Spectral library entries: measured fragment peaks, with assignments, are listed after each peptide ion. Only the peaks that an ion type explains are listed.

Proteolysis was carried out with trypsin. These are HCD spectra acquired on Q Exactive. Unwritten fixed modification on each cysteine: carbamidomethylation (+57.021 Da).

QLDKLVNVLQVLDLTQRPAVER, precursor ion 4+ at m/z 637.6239
175.119: 82 = y1; 214.119: 43 = internal VN; 242.150: 90 = b2; 397.725: 55 = b7-17^2; 446.766: 59 = b8-18^2
447.267: 67 = b8-18^2 iso1; 455.772: 90 = b8^2; 478.767: 53 = y8^2; 535.309: 254 = y9^2; 567.336: 58 = b10-18^2
571.322: 62 = y5; 592.823: 282 = y10^2; 633.118: 49 = precursor-18^4; 633.370: 85 = precursor-17^4; 633.617: 51 = precursor-17^4 iso1
649.365: 621 = y11^2; 680.400: 57 = b6-17; 698.899: 721 = y12^2; 753.924: 117 = y13-18^2; 754.418: 315 = y13-17^2
762.929: 999 = y13^2; 794.444: 120 = b7-17; 811.467: 103 = b7; 819.471: 343 = y14^2; 869.003: 44 = y15^2
893.512: 138 = b8-17; 910.535: 122 = b8; 926.025: 43 = y16^2
Chance of being right: 0.99

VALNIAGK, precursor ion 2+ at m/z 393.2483
72.082: 999 = imm(V); 84.082: 38 = imm(K-17); 86.097: 538 = imm(L/I); 129.103: 67 = y1-18; 130.086: 28 = y1-17
143.118: 437 = a2; 147.113: 40 = y1; 157.134: 46 = internal AL-28; 171.113: 297 = b2; 185.129: 27 = internal AL
187.108: 28 = y2-17; 204.135: 100 = y2; 228.135: 100 = internal LN; 275.171: 143 = y3; 299.171: 55 = internal ALN
341.219: 40 = internal LNI; 502.296: 145 = y5; 615.383: 299 = y6; 686.421: 211 = y7
Chance of being right: 0.99

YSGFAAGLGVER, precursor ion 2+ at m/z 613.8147
86.097: 617 = imm(L/I); 102.056: 103 = imm(E); 120.081: 447 = imm(F); 136.076: 999 = imm(Y); 175.119: 278 = y1
223.108: 325 = a2; 233.093: 87 = b2-18; 242.151: 102 = internal AGL; 251.103: 250 = b2; 290.114: 244 = b3-18
292.129: 102 = internal SGF; 299.172: 175 = internal AGLG; 308.125: 147 = b3; 363.165: 82 = internal SGFA; 460.252: 238 = y4
573.336: 101 = y5; 630.358: 526 = y6; 701.395: 584 = y7; 772.432: 752 = y8; 919.498: 123 = y9
976.522: 404 = y10; 1063.552: 205 = y11
Chance of being right: 0.99

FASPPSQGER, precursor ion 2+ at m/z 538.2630
120.081: 280 = imm(F); 157.097: 170 = internal SP-28; 159.076: 31 = internal AS; 167.082: 44 = internal SP-18; 175.120: 43 = y1
185.093: 133 = internal SP; 191.118: 206 = a2; 219.113: 269 = b2; 264.134: 34 = internal SPP-18; 282.145: 19 = internal SPP
306.145: 89 = b3; 337.167: 149 = y6^2; 361.184: 19 = y3; 385.694: 999 = y7^2; 420.204: 148 = y8-18^2
429.210: 113 = y8^2; 455.723: 25 = y9-18^2; 576.274: 68 = y5; 673.327: 492 = y6; 770.379: 328 = y7
857.411: 226 = y8; 928.449: 52 = y9
Chance of being right: 0.99

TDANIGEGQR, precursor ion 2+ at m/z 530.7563
74.061: 154 = a1; 86.097: 210 = imm(L/I); 101.071: 88 = imm(Q); 158.093: 85 = y1-17; 175.119: 193 = y1
186.088: 165 = internal AN; 189.087: 189 = a2; 217.082: 501 = b2; 288.119: 141 = b3; 301.117: 112 = internal DAN
360.199: 181 = y3; 384.151: 54 = b4-18; 385.134: 86 = b4-17; 402.162: 209 = b4; 487.252: 63 = a5
489.240: 133 = y4; 515.245: 88 = b5; 546.263: 999 = y5; 659.347: 261 = y6; 773.390: 229 = y7
844.427: 237 = y8
Chance of being right: 0.99